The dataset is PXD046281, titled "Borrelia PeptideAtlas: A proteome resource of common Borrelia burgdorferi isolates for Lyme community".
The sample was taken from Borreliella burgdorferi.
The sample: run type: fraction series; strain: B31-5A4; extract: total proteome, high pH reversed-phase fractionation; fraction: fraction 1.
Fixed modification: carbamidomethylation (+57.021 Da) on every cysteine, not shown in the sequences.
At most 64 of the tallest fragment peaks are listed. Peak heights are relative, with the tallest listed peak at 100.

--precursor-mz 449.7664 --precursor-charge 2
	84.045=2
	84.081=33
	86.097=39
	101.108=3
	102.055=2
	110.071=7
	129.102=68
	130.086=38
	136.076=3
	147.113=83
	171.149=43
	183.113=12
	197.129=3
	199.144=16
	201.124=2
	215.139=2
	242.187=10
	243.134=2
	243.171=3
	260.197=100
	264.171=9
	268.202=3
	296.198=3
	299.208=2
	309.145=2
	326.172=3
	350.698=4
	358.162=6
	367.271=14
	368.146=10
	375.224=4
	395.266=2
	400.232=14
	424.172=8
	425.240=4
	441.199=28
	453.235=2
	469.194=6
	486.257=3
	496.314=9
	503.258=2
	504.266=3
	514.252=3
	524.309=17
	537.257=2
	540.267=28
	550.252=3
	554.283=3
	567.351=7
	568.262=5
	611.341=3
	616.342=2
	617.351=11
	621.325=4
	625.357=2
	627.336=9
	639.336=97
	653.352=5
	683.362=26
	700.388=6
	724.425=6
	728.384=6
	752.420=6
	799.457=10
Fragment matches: y1 +K at 147.113 | y2 +I at 260.197 | y3 +N(deam) at 375.224 | b2 +PV at 197.129 | b3 +V at 296.198 | b5 +LN(deam) at 524.309 | b6 +N(deam) at 639.336 | b7 +I at 752.420 | y1-H2O at 129.102 | y1-NH3 at 130.086 | y2-H2O at 242.187 | y2-NH3 at 243.171 | b6-H2O at 621.325 | a3 at 268.202 | a5 at 496.314 | a6 at 611.341 | a7 at 724.425 | int VV-CO at 171.149 | int VV at 199.144 | imm. K-NH3 at 84.081 | imm. L/I at 86.097 | imm. K at 101.108
Call: PVVLN(deam)N(deam)IK [0.99]
Molecular formula: C41H71N9O13 | Monoisotopic mass: 897.5171 Da | Explained intensity: 68% | Order not fixed by the main ion series: P1-V2, L4-N5